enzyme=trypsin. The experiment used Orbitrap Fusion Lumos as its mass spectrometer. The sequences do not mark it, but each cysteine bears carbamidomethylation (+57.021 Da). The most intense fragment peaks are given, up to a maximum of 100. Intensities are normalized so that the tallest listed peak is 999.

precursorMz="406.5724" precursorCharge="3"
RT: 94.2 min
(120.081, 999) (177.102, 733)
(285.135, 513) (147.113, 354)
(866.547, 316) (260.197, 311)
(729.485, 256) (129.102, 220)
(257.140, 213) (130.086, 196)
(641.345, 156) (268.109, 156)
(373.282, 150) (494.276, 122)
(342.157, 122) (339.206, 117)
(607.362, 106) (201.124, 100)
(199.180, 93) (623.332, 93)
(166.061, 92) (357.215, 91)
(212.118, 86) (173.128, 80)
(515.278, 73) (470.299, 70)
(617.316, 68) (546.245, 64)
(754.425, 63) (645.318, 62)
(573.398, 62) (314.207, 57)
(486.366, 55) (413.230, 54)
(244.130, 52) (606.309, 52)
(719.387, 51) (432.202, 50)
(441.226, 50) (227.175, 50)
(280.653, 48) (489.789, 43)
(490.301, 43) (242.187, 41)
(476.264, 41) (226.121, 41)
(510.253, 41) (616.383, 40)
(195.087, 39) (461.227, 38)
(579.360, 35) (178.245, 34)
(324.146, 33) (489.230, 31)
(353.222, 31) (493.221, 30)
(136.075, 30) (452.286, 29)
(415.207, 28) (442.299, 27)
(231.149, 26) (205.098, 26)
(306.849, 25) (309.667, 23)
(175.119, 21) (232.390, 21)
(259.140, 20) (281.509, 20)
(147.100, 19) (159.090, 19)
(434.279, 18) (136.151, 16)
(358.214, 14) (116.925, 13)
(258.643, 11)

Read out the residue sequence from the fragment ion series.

For the precursor at m/z 406.5724 in charge state 3+, the neutral mass is 1216.695 Da.

y ions read from the C-terminal end; the starting point is water plus a proton (19.018):
y1 147.113: +128.095 = K
y2 260.197: +113.084 = L/I
y3 373.282: +113.085 = L/I
y4 486.366: +113.084 = L/I
y5 573.398: +87.032 = S
y? 729.485: +156.087 = a gap that may be R, or G + V (this step gives no order)
y? 866.547: +137.062 = H
How far from the last y ion to MH+? 351.16 = an unresolved gap

Here is the b series, read from the N-terminus and starting from a proton (1.007):
b2 205.098: +204.091 = a gap that may be F + G (this step gives no order)
b4 489.230: +284.132 = a gap that may be F + H (this step gives no order)
b5 546.245: +57.015 = G
b6 645.318: +99.073 = V

Given the precursor mass, the b ion at 205.098 and the y ion at 866.547 break bonds that are 147.06 apart: F

What the steps support is {204.091}FHGVSLLLK; they leave the rest open. Each L may be isoleucine.

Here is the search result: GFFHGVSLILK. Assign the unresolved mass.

GF accounts for the 204.091 gap (calc. 204.090).
Its calculated mass is 1216.697 Da, and the precursor gives 1216.695.

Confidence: very strong
Ion assignments: 147.113 y1; 260.197 y2; 373.282 y3; 486.366 y4; 573.398 y5; 729.485 y7; 866.547 y8; 205.098 b2; 489.230 b4; 546.245 b5; 645.318 b6; 129.102 y1-H2O; 130.086 y1-NH3; 242.187 y2-H2O; 177.102 a2; 461.227 a4; 617.316 a6; 173.128 int(SL-CO); 195.087 int(HG); 199.180 int(LI-CO); 201.124 int(SL); 227.175 int(LI); 244.130 int(GVS); 257.140 int(FH-CO); 285.135 int(FH); 314.207 int(SLI); 342.157 int(FHG); 357.215 int(GVSL); 432.202 int(FFH); 441.226 int(FHGV); 120.081 imm. F